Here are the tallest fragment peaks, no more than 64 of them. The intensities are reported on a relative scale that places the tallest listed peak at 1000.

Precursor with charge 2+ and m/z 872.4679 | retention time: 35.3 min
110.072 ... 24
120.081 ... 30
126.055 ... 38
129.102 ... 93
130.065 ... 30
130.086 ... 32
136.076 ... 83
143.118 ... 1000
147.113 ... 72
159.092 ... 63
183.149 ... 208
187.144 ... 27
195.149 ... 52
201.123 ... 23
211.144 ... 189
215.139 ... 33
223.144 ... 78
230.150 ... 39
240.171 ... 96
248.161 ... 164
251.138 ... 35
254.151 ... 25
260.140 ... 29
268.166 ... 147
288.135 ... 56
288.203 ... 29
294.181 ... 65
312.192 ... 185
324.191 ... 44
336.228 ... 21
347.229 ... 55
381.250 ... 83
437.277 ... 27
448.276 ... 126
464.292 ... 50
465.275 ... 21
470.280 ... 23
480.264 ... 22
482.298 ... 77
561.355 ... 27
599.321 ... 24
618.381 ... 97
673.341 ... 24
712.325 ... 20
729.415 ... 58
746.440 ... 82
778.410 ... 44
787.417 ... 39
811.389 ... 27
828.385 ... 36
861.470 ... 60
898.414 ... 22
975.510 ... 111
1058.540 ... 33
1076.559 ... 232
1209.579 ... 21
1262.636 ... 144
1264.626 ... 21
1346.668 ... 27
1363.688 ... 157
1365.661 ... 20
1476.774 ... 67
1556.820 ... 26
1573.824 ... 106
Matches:
* [Carbamidomethyl]-IPLTWTNDQGLTVTK 80%
Neutral mass: 1742.921 Da
Peak labels: 147.113 [y1]; 248.161 [y2]; 347.229 [y3]; 448.276 [y4]; 561.355 [y5]; 618.381 [y6]; 746.440 [y7]; 861.470 [y8]; 975.510 [y9]; 1076.559 [y10]; 1262.636 [y11]; 1363.688 [y12]; 1476.774 [y13]; 1573.824 [y14]; 787.417 [y14++]; 268.166 [b2]; 381.250 [b3]; 482.298 [b4]; 129.102 [y1-H2O]; 130.086 [y1-NH3]; 230.150 [y2-H2O]; 729.415 [y7-NH3]; 1058.540 [y10-H2O]; 1346.668 [y12-NH3]; 673.341 [y12-H2O++]; 778.410 [y14-H2O++]; 143.118 [a1]; 240.171 [a2]; 183.149 [internal PL-CO]; 187.144 [internal LT-CO]; 201.123 [internal TV]; 211.144 [internal PL]; 215.139 [internal LT]; 260.140 [internal TW-CO]; 288.135 [internal TW]; 294.181 [internal PLT-H2O]; 312.192 [internal PLT]; 599.321 [internal PLTWT]; 159.092 [imm W]

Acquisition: Biological source: Methylomonas sp. Conditions of this sample: strain: DH-1; material: cells; medium: nitrate mineral salts medium with 20% methane. Digestion: trypsin. The peptide ions were fragmented by HCD; the mass spectrometer was Q Exactive Plus.